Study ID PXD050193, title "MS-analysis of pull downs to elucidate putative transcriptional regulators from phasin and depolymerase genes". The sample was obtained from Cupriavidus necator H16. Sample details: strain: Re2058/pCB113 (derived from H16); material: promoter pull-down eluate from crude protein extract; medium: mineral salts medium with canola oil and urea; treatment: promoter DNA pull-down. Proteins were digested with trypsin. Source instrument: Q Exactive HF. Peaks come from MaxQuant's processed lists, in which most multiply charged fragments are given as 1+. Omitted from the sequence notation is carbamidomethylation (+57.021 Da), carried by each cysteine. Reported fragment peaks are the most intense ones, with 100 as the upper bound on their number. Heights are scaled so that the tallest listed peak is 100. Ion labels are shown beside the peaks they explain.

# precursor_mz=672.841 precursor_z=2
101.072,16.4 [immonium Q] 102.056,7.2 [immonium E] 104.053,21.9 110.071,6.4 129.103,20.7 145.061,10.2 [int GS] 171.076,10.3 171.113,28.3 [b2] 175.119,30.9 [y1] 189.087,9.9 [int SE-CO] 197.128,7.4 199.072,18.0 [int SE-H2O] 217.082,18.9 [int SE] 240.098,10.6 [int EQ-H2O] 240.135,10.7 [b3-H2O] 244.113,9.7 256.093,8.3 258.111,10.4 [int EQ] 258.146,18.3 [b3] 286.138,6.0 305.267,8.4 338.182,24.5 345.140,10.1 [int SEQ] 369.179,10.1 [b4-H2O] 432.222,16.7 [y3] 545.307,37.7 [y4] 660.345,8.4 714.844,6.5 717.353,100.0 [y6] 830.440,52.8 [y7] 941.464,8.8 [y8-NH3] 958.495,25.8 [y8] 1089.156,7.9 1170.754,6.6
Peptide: LGSEQLGDLQER
Conf.: very strong, 99%
Chemical formula: C55H93N17O22
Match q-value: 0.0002
Precursor neutral mass: 1343.667 Da